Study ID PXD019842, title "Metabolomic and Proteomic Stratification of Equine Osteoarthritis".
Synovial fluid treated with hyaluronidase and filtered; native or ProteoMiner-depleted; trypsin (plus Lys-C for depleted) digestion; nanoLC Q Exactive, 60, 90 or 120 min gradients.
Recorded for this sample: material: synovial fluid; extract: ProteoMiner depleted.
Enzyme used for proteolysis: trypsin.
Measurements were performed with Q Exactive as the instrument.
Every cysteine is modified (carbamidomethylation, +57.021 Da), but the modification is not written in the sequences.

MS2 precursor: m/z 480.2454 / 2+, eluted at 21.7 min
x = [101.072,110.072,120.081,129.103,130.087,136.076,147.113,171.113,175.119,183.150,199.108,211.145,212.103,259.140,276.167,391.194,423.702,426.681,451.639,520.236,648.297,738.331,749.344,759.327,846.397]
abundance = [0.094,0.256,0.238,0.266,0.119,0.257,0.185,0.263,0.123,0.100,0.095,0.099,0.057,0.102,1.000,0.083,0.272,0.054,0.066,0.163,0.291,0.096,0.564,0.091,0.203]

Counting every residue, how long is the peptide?
Length: 8 residues.

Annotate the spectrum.
101.072 = Imm-Q | 171.113 = PT-CO internal | 175.119 = y1 | 183.150 = a2 | 199.108 = PT internal | 211.145 = b2 | 259.140 = y2-NH3 | 276.167 = y2 | 391.194 = y3 | 423.702 = y7 2+ | 520.236 = y4 | 648.297 = y5 | 749.344 = y6 | 846.397 = y7

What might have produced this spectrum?
LPTQEDTR [99%]

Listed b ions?
b2.